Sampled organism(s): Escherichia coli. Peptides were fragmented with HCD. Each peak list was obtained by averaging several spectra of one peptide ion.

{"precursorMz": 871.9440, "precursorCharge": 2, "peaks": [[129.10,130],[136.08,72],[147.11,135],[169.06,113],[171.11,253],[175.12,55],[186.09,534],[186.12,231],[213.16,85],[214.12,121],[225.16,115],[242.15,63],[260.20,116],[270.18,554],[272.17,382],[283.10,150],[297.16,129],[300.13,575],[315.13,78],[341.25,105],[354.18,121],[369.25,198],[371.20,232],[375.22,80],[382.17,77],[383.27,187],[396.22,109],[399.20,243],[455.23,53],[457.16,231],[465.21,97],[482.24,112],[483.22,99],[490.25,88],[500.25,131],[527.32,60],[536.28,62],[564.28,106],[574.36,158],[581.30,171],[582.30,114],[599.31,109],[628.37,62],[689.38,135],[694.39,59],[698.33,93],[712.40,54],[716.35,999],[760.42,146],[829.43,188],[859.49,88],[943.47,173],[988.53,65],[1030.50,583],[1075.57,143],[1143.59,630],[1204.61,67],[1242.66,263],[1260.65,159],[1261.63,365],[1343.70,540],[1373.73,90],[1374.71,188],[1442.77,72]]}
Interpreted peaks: y1 +K (147.11); y2 +I (260.20); y3 +D (375.22); y4 +D (490.25); y6 +PE (716.35); y7 +L (829.43); y8 +N (943.47); y9 +S (1030.50); y10 +I (1143.59); y11 +V (1242.66); y12 +T (1343.70); y13 +V (1442.77); b2 +GQ (186.09); y1-H2O (129.10); y6-H2O (698.33); b2-NH3 (169.06); b3-H2O (283.10); b4-H2O (382.17); b5-H2O (483.22); VI internal (213.16); PEDD internal (457.16)
Candidates:
  GQN(deam)VTVISNLPEDDIK, probability 0.90
  GQNVTVISN(deam)LPEDDIK, probability 0.10
Positional isomers that this scan does not fully resolve.
Modified residues: deamidation on N3
Elemental formula: C74H123N19O29
Calculated mass: 1741.8734 Da
Explained intensity: 45%
Cleavages seen: 13 of 15
Source protein: Voltage-gated potassium channel Kch (kch, P31069)
Protein positions: 266-281
Stretches of unproven order: G1-Q2, P11-E12